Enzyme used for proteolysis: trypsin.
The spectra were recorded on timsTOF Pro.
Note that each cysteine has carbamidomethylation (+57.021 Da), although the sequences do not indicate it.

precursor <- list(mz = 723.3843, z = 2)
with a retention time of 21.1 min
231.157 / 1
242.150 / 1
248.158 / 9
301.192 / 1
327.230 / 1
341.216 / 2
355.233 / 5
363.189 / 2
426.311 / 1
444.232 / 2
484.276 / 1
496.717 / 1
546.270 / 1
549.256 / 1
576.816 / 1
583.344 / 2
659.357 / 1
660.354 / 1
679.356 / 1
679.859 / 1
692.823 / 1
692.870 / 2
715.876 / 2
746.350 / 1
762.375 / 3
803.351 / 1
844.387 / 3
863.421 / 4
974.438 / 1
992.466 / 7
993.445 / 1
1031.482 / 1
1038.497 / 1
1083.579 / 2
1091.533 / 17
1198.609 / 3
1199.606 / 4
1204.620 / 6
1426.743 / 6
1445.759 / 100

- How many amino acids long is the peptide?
  Length: 14 residues.

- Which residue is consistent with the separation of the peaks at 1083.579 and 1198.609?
  The residue mass of aspartate (D) is 115.027, which matches the gap of 115.030.

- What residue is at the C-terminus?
  Lysine (K)

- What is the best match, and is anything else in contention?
  AGLIVETGRADDTK (99%)

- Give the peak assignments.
  b3 242.15, y2 248.16, b4 355.23, y3 363.19, y10^2+ 546.27, y5 549.26, b6 583.34, y12^2+ 659.36, y13-17^2+ 679.36, y13-17^2+ isotope 679.86, y7 762.38, y8 863.42, y9 992.47, b11 1083.58, y10 1091.53, b12 1198.61, b12 isotope 1199.61, y11 1204.62, prec 1445.76